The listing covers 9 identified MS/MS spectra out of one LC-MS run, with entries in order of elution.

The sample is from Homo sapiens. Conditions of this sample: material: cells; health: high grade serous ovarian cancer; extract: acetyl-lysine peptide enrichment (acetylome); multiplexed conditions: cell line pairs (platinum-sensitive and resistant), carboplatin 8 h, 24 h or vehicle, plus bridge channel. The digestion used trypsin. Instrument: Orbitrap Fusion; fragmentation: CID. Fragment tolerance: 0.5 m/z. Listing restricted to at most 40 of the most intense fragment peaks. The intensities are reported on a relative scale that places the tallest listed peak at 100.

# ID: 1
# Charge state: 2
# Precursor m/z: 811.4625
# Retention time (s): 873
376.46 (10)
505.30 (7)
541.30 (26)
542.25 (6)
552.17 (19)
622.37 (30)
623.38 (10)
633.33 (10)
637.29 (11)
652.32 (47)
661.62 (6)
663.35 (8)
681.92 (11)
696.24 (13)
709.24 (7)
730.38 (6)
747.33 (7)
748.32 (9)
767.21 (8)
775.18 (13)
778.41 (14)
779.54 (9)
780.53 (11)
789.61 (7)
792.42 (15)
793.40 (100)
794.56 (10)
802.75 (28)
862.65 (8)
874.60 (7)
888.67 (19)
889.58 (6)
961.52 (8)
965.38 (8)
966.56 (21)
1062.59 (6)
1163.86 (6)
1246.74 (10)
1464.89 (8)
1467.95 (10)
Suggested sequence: (tmt)-TQTTSAK(ac)QEK(tmt)
How sure: almost certain, 99%
Also possible: none in contention
Error: +1.0 ppm; Matched intensity: 20%; Backbone bonds with an ion: 7 of 9; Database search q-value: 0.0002
Assignments:
| m/z | ion |
|---|---|
| 376.46 | y1 |
| 505.30 | y2 |
| 633.33 | y3 |
| 874.60 | y5 |
| 961.52 | y6 |
| 1062.59 | y7 |
| 1163.86 | y8 |
| 661.62 | b4 |
| 748.32 | b5 |
| 1246.74 | b9 |
| 730.38 | b5-H2O |
| 802.75 | parent-H2O²⁺ |

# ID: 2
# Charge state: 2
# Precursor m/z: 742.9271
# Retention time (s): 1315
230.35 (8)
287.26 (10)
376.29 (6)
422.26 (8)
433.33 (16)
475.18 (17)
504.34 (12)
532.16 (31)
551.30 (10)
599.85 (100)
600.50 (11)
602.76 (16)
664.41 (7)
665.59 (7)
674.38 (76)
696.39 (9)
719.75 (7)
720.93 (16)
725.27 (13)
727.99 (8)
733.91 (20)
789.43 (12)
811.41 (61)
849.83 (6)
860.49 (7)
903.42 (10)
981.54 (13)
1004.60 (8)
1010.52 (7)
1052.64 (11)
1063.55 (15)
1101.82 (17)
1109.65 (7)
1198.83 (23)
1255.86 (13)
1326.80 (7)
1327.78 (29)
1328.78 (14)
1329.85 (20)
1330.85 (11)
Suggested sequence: (tmt)-GPPGSADK(ac)AGK(tmt)
How sure: almost certain, 99%
Also possible: none in contention
Error: -0.3 ppm; Matched intensity: 60%; Backbone bonds with an ion: 9 of 10; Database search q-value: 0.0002
Assignments:
| m/z | ion |
|---|---|
| 376.29 | y1 |
| 433.33 | y2 |
| 504.34 | y3 |
| 674.38 | y4 |
| 789.43 | y5 |
| 860.49 | y6 |
| 1004.60 | y8 |
| 1101.82 | y9 |
| 551.30 | y9²⁺ |
| 1198.83 | y10 |
| 599.85 | y10²⁺ |
| 287.26 | b1 |
| 696.39 | b6 |
| 811.41 | b7 |
| 981.54 | b8 |
| 1052.64 | b9 |
| 1109.65 | b10 |
| 733.91 | parent-H2O²⁺ |

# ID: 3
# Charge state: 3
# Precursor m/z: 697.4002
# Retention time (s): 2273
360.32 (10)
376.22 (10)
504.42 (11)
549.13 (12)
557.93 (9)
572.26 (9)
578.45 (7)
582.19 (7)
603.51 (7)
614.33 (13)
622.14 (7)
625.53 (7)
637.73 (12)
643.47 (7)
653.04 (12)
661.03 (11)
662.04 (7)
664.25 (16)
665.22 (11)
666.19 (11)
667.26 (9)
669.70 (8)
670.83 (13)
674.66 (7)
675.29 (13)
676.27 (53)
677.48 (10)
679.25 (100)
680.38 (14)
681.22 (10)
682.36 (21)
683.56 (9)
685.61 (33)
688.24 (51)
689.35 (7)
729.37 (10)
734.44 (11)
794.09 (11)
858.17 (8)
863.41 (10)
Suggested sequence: (tmt)-RIAEK(ac)GSTIETEQK(tmt)
How sure: highly likely, 90%
Also possible: none in contention
Error: +0.1 ppm; Matched intensity: 37%; Backbone bonds with an ion: 6 of 13; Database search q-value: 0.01
Assignments:
| m/z | ion |
|---|---|
| 376.22 | y1 |
| 504.42 | y2 |
| 734.44 | y4 |
| 863.41 | y5 |
| 557.93 | b8²⁺ |
| 614.33 | b9²⁺ |
| 679.25 | b10²⁺ |
| 729.37 | b11²⁺ |
| 794.09 | b12²⁺ |
| 858.17 | b13²⁺ |
| 682.36 | b4-NH3 |
| 683.56 | b4-NH3 13C |

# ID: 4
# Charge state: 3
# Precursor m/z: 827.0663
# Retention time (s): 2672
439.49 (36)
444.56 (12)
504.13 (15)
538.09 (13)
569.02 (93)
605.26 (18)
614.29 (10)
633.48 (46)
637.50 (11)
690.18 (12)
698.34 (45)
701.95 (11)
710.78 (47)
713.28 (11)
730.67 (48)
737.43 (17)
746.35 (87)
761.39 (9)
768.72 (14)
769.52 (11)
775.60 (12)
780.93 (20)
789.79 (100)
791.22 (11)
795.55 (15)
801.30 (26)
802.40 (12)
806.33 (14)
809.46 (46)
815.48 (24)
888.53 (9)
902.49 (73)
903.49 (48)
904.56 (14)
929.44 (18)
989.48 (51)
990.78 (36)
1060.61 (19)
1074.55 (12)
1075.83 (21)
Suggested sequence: (tmt)-MAAGK(ac)ASGESEEASPSLTAEER
How sure: highly likely, 90%
Also possible: none in contention
Error: +1.0 ppm; Matched intensity: 47%; Backbone bonds with an ion: 8 of 21; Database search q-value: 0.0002
Assignments:
| m/z | ion |
|---|---|
| 504.13 | y4 |
| 605.26 | y5 |
| 902.49 | y8 |
| 989.48 | y9 |
| 1060.61 | y10 |
| 801.30 | b6 |
| 888.53 | b7 |
| 1074.55 | b9 |
| 538.09 | b9²⁺ |
| 710.78 | b12²⁺ |
| 746.35 | b13²⁺ |
| 789.79 | b14²⁺ |
| 713.28 | b5-NH3 |
| 802.40 | b6 13C |
| 903.49 | y8 13C |

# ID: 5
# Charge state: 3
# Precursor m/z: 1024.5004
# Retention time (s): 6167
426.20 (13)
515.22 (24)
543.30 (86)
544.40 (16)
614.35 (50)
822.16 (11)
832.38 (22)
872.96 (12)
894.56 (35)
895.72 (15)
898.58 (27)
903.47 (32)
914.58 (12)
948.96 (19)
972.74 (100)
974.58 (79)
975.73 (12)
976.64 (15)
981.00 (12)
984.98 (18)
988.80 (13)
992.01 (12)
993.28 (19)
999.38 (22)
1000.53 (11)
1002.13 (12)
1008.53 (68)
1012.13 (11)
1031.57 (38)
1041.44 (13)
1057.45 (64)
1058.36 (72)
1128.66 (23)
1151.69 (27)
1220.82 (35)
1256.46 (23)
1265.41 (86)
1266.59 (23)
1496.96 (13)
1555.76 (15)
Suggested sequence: (tmt)-TEDSGLAAGPPEAAGENFAPC(cam)SVAPGK(ac)SL
How sure: highly likely, 90%
Also possible: none in contention
Error: +1.2 ppm; Matched intensity: 54%; Backbone bonds with an ion: 7 of 28; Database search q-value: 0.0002
Assignments:
| m/z | ion |
|---|---|
| 543.30 | y5 |
| 614.35 | y6 |
| 1057.45 | y10 |
| 832.38 | b6 |
| 903.47 | b7 |
| 974.58 | b8 |
| 1031.57 | b9 |
| 1265.41 | b24²⁺ |
| 1012.13 | y20-H2O²⁺ |
| 1220.82 | b23-H2O²⁺ |
| 972.74 | y19²⁺ or b18²⁺ |
| 1128.66 | y11 or b10 |
| 544.40 | y5 13C |
| 975.73 | b8 13C |

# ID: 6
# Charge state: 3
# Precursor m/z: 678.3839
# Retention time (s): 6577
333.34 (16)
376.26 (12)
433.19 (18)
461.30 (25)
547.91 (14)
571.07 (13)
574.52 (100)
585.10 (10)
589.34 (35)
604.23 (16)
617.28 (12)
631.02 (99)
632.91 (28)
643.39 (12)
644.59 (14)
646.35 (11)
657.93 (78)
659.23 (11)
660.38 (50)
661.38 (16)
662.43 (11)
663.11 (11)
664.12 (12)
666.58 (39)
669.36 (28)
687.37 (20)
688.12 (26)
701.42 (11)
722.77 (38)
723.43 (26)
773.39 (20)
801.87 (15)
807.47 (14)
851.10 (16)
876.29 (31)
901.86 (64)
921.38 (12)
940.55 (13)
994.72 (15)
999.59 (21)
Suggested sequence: (tmt)-TNFNSIAK(ac)ILAQQTGR
How sure: almost certain, 99%
Also possible: none in contention
Error: +1.5 ppm; Matched intensity: 50%; Backbone bonds with an ion: 7 of 15; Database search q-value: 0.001
Assignments:
| m/z | ion |
|---|---|
| 333.34 | y3 |
| 461.30 | y4 |
| 589.34 | y5 |
| 660.38 | y6 |
| 773.39 | y7 |
| 574.52 | b8²⁺ |
| 631.02 | b9²⁺ |
| 687.37 | b10²⁺ |
| 722.77 | b11²⁺ |
| 851.10 | b13²⁺ |
| 901.86 | b14²⁺ |
| 643.39 | y6-NH3 |
| 661.38 | y6 13C |

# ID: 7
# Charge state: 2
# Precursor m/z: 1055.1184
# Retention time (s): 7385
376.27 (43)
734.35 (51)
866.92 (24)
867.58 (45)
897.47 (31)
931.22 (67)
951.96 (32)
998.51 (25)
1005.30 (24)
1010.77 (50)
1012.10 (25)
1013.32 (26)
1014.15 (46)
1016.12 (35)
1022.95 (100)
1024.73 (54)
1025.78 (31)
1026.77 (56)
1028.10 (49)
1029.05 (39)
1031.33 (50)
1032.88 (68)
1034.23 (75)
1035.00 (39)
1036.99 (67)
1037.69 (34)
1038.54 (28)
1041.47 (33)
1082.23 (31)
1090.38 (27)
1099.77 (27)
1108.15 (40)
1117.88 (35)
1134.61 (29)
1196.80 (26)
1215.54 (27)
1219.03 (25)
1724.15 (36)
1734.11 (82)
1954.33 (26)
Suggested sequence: (tmt)-RPFGVSLLYIGWDK(tmt)
How sure: highly likely, 90%
Also possible: none in contention
Error: +1.6 ppm; Matched intensity: 22%; Backbone bonds with an ion: 4 of 13; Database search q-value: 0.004
Assignments:
| m/z | ion |
|---|---|
| 376.27 | y1 |
| 734.35 | y4 |
| 1010.77 | y6 |
| 1724.15 | y13 |
| 1099.77 | b8 |
| 1734.11 | b13 |
| 867.58 | b13²⁺ |
| 1219.03 | y8-H2O |

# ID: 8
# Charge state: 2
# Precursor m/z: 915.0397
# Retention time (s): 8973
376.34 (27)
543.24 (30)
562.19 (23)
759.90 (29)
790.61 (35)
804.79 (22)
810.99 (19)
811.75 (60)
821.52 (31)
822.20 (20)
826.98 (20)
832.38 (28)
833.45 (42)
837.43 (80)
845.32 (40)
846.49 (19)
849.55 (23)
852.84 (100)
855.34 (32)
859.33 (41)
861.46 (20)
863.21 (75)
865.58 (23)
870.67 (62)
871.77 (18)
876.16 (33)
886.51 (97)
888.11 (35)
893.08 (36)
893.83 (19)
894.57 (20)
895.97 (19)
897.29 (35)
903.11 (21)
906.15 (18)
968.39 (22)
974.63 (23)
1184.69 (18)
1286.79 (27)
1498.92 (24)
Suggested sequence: (tmt)-TPDQAILWLWK(tmt)
How sure: almost certain, 99%
Also possible: none in contention
Error: -0.2 ppm; Matched intensity: 22%; Backbone bonds with an ion: 6 of 10; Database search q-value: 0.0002
Assignments:
| m/z | ion |
|---|---|
| 376.34 | y1 |
| 562.19 | y2 |
| 861.46 | y4 |
| 974.63 | y5 |
| 1286.79 | y8 |
| 1498.92 | y10 |
| 543.24 | b3 |
| 855.34 | b6 |
| 837.43 | b6-H2O |
| 906.15 | parent-H2O²⁺ |

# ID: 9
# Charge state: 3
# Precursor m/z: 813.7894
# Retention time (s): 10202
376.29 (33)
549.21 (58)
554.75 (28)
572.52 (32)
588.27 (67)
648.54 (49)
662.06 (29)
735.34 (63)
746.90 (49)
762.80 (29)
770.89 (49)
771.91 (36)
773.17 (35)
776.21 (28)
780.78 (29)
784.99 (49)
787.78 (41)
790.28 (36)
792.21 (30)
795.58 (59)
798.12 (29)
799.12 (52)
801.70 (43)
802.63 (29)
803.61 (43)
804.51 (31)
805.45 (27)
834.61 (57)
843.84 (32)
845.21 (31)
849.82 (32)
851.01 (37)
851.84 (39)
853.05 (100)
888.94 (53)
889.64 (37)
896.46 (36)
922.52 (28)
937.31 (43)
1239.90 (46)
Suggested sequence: (tmt)-ENLIYTYIGPVLVSVNPYR
How sure: highly likely, 90%
Also possible: none in contention
Error: +2.1 ppm; Matched intensity: 37%; Backbone bonds with an ion: 7 of 18; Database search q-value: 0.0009
Assignments:
| m/z | ion |
|---|---|
| 549.21 | y4 |
| 648.54 | y5 |
| 735.34 | y6 |
| 834.61 | y7 |
| 572.52 | y10²⁺ |
| 1239.90 | b8 |
| 746.90 | b11²⁺ |
| 803.61 | b12²⁺ |
| 853.05 | b13²⁺ |
| 896.46 | b14²⁺ |
| 780.78 | y14-H2O²⁺ |
| 937.31 | b15-H2O²⁺ |